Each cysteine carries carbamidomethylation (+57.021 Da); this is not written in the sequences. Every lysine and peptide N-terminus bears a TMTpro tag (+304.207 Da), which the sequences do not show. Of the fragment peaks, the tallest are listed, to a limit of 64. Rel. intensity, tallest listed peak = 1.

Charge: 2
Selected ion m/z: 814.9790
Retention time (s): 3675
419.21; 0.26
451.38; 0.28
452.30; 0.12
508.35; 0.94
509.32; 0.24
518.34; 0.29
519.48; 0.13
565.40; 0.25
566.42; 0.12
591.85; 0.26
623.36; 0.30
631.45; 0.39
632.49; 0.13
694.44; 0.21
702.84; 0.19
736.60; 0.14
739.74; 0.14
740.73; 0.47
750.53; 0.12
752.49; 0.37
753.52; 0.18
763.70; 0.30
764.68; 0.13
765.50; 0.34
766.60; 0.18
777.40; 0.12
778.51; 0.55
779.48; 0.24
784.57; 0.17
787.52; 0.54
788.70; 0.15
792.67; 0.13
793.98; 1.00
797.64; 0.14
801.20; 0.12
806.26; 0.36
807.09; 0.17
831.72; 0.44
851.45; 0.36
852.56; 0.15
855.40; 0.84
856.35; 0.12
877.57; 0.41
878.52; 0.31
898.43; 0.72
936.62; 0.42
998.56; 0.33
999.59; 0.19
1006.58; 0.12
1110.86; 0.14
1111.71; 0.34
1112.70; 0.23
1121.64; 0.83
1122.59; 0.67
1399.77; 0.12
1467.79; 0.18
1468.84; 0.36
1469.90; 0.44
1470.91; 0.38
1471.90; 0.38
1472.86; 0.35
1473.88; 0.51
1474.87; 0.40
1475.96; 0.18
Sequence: NVLFVEDGK
Assignment confidence: 99%
Also possible: -
Modified residues: only the fixed ones; Chemical formula: C62[13C]14H123N13[15N]4O21; Intensity explained: 42%; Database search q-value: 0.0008; Protein: AP-2 complex subunit beta (AP2B1, P63010); Location: 823-831; Organism: Homo sapiens; Precursor neutral mass: 1627.943 Da; Termini: one end was not made by the enzyme
Ions assigned: [(419.21, "b1"), (451.38, "y1"), (508.35, "y2"), (509.32, "y2 M+1"), (518.34, "b2"), (519.48, "b2 M+1"), (623.36, "y3"), (631.45, "b3"), (632.49, "b3 M+1"), (750.53, "a4"), (752.49, "y4"), (753.52, "y4 M+1"), (778.51, "b4"), (779.48, "b4 M+1"), (806.26, "parent-H2O++"), (851.45, "y5"), (852.56, "y5 M+1"), (877.57, "b5"), (998.56, "y6"), (999.59, "y6 M+1"), (1006.58, "b6"), (1111.71, "y7"), (1112.70, "y7 M+1"), (1121.64, "b7"), (1122.59, "b7 M+1")]

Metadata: Sample species: Homo sapiens. Recorded for this sample: material: retina (macular punch inferior to fovea); mixed in multiplex: post-mortem interval 12 h and 18 h, 7 donors; fraction: high pH fraction 29% acetonitrile. The digestion used trypsin. Which instrument and fragmentation? Orbitrap Eclipse and CID. Expect fragment mass errors of up to 0.5 m/z.